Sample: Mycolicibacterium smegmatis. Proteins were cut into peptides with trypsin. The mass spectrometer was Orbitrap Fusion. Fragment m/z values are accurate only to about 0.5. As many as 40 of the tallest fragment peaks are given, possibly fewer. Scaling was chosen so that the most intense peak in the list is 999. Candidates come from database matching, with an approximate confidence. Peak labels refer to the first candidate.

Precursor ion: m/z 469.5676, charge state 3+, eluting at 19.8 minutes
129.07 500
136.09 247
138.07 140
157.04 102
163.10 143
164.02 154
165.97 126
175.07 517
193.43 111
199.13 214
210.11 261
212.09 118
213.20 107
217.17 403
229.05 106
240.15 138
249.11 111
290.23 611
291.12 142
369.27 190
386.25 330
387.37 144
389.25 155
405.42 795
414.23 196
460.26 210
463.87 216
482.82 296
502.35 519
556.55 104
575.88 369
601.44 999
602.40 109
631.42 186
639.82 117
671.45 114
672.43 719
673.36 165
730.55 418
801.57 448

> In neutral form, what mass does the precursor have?
1405.681 Da, i.e. (m/z − 1.00728) × 3.

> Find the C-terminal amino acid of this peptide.
R (arginine).

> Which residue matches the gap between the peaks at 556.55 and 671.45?
The interval measures 114.90 and matches aspartate (D), residue mass 115.03.

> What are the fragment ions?
y1 +R (175.07), y3 +PN (386.25), y5 +GI (556.55), y6 +D (671.45), y7++ +R (414.23), y8++ +H (482.82), y10++ +GE (575.88), y11++ +Q (639.82), y1-H2O (157.04), b9-H2O++ (502.35), a2 (229.05), precursor-H2O+++ (463.87)

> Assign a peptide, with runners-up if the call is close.
QQGEHRDGIPNR
Confidence: very strong
Alternative assignments: none

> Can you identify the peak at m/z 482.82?
m/z 482.82 corresponds to y8++, i.e. the last 8 residues (HRDGIPNR), charge 2+.

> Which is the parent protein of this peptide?
Methionine synthase (metH, A0QZX6), residues 1048 to 1059.